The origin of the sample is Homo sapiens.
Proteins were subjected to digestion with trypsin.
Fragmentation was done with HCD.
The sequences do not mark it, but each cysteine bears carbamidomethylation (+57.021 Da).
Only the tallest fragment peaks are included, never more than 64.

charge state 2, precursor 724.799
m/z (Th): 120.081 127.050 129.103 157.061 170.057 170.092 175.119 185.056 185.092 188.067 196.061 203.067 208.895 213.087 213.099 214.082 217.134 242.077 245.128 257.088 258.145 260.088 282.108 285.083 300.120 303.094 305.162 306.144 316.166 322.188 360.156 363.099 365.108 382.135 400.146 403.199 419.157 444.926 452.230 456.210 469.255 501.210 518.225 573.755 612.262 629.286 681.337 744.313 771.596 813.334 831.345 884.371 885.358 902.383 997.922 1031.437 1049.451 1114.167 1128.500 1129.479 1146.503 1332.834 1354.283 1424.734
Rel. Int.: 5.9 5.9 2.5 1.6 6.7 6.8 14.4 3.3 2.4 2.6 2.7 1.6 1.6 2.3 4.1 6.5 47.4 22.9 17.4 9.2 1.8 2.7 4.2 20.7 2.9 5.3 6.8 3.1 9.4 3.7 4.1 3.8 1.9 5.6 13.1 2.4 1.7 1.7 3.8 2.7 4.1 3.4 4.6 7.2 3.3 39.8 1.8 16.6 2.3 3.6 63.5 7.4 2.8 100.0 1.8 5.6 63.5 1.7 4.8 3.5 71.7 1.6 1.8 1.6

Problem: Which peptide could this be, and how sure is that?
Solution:
  (carb)-GSDPFASDCFFR | high, 99%

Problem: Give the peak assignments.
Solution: 120.081 imm(F), 170.057 b2-H2O, 175.119 y1, 185.056 internal SD-H2O, 185.092 internal DP-CO, 188.067 b2, 203.067 internal SD, 213.087 internal DP, 217.134 internal PF-CO, 245.128 internal PF, 282.108 internal SDP-H2O, 285.083 b3-H2O, 300.120 internal SDP, 303.094 b3, 305.162 y2-NH3, 306.144 internal FAS, 316.166 internal PFA, 322.188 y2, 360.156 internal DPF, 363.099 internal SDC, 382.135 b4-H2O, 400.146 b4, 403.199 internal PFAS, 452.230 y3-NH3, 469.255 y3, 518.225 internal PFASD, 573.755 y9++, 612.262 y4-NH3, 629.286 y4, 744.313 y5, 813.334 y6-H2O, 831.345 y6, 884.371 y7-H2O, 885.358 y7-NH3, 902.383 y7, 1031.437 y8-H2O, 1049.451 y8, 1128.500 y9-H2O, 1129.479 y9-NH3, 1146.503 y9

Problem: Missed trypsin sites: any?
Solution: Zero.

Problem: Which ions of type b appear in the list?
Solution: b2, b3 and b4.